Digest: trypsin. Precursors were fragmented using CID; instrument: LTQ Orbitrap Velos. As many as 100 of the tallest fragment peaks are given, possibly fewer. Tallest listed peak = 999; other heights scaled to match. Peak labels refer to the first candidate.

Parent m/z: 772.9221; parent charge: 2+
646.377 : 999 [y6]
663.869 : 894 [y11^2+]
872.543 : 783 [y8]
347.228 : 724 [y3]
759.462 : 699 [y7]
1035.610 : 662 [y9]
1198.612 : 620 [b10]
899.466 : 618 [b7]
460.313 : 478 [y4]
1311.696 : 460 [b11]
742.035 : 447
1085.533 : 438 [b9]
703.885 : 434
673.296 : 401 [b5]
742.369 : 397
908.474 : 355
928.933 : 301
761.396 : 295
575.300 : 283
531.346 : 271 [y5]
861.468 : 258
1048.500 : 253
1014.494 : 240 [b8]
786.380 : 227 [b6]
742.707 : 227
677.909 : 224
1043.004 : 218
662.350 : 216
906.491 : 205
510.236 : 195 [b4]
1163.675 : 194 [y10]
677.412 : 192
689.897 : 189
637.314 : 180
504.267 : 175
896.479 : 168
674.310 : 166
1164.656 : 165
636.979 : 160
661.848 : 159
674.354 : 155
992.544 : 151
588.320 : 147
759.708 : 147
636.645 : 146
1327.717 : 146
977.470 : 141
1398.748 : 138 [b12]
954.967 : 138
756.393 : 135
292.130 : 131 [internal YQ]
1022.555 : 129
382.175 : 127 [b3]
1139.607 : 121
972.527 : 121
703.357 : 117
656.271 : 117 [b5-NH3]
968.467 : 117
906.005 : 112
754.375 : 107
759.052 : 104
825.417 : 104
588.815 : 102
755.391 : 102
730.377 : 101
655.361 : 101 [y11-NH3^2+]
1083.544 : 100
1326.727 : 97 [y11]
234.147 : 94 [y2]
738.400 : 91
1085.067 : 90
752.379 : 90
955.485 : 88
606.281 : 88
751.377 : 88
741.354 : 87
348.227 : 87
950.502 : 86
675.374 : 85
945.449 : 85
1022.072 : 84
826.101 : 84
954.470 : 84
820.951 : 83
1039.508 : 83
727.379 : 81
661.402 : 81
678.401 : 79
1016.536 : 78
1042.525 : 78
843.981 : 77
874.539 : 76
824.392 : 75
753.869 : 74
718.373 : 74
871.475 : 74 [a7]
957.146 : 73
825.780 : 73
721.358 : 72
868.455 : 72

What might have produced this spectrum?
AFYQYLLDAIISK
Probability correct: 0.99
Alternatives: none

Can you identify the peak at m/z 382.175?
The peak at m/z 382.175 is b3: the first 3 residues (AFY), charge 1+.